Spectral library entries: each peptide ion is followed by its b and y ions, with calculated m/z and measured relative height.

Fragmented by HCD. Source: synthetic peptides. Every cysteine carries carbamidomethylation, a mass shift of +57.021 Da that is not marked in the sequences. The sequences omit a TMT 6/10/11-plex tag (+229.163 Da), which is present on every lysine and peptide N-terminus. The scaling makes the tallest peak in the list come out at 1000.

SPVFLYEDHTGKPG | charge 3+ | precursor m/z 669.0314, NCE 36
173.09[90] (y2+)
317.20[410] (b1+)
413.24[240] (y6++)
414.26[40] (b2+)
470.76[70] (y7++)
513.32[520] (b3+)
530.35[120] (y3+)
535.28[40] (y8++)
587.37[780] (y4+)
616.81[80] (y9++)
659.34[210] (b9++)
660.39[1000] (b4+)
673.35[30] (y10++)
688.42[800] (y5+)
709.86[120] (b10++)
738.37[100] (b11++)
746.89[50] (y11++)
773.48[770] (b5+)
825.48[160] (y6+)
844.95[40] (y13++)
917.00[30] (b12++)
936.54[190] (b6+)
940.50[130] (y7+)
1065.58[160] (b7+)
1069.55[70] (y8+)
1180.61[470] (b8+)
1232.61[50] (y9+)

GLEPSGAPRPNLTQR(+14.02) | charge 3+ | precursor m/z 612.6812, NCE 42
189.13[750] (y1+)
287.19[240] (b1+)
317.19[70] (y2+)
371.71[90] (y6++)
400.28[350] (b2+)
418.24[70] (y3+)
498.29[100] (y8++)
529.32[1000] (b3+)
531.32[70] (y4+)
533.81[70] (y9++)
547.81[110] (b9++)
562.32[60] (y10++)
605.84[30] (y11++)
626.37[30] (b4+)
645.37[110] (y5+)
653.36[140] (b11++)
654.36[580] (y12++)
709.90[80] (b12++)
713.40[70] (b5+)
718.88[40] (y13++)
742.42[610] (y6+)
760.43[80] (b13++)
770.42[320] (b6+)
775.43[30] (y14++)
824.45[60] (b14++)
841.46[390] (b7+)

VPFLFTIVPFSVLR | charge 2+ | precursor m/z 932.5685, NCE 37
175.12[170] (y1+)
288.20[40] (y2+)
329.24[930] (b1+)
387.27[20] (y3+)
426.29[30] (b2+)
474.30[20] (y4+)
516.32[10] (y9++)
573.36[100] (b3+)
686.44[100] (b4+)
718.42[220] (y6+)
817.49[120] (y7+)
833.51[60] (b5+)
930.58[110] (y8+)
934.56[90] (b6+)
1031.62[180] (y9+)
1047.64[60] (b7+)
1146.71[80] (b8+)
1178.69[220] (y10+)
1291.78[110] (y11+)
1438.85[70] (y12+)
1535.90[1000] (y13+)

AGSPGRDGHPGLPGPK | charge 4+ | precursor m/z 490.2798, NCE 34
237.17[290] (y2++)
265.68[30] (y3++)
301.21[10] (b1+)
314.21[860] (y4++)
355.52[90] (b9+++)
370.75[30] (y5++)
376.28[110] (y1+)
387.87[60] (b10+++)
406.88[920] (b11+++)
435.74[30] (b7++)
444.57[170] (b12+++)
447.78[50] (y7++)
464.25[40] (b8++)
473.33[380] (y2+)
495.93[30] (b14+++)
530.35[400] (y3+)
532.78[1000] (b9++)
581.30[10] (b10++)
609.81[360] (b11++)
627.40[470] (y4+)
666.35[370] (b12++)
743.39[20] (b14++)

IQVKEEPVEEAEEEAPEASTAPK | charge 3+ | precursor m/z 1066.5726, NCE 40
343.25[130] (b1+)
376.28[190] (y1+)
464.32[40] (b4++)
471.31[190] (b2+)
473.33[1000] (y2+)
528.84[100] (b5++)
544.37[150] (y3+)
570.38[80] (b3+)
593.37[290] (b6++)
641.89[140] (b7++)
645.41[80] (y4+)
691.43[140] (b8++)
732.45[130] (y5+)
755.95[240] (b9++)
803.48[110] (y6+)
820.47[250] (b10++)
855.99[160] (b11++)
920.51[150] (b12++)
927.64[70] (b4+)
932.53[30] (y7+)
985.03[100] (b13++)
1029.58[190] (y8+)
1049.55[50] (b14++)
1056.68[100] (b5+)
1085.07[10] (b15++)
1100.61[30] (y9+)
1185.72[130] (b6+)
1282.78[20] (b7+)
1381.85[30] (b8+)
1510.89[20] (b9+)
1639.93[20] (b10+)

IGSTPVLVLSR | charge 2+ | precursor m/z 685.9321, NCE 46
175.12[740] (y1+)
262.15[160] (y2+)
343.25[290] (b1+)
375.24[130] (y3+)
400.28[190] (b2+)
474.30[100] (y4+)
487.31[320] (b3+)
587.39[110] (y5+)
588.36[1000] (b4+)
685.41[30] (b5+)
686.46[60] (y6+)
783.51[240] (y7+)
784.48[810] (b6+)
884.56[30] (y8+)
897.56[270] (b7+)
971.59[40] (y9+)
996.63[40] (b8+)
1028.61[210] (y10+)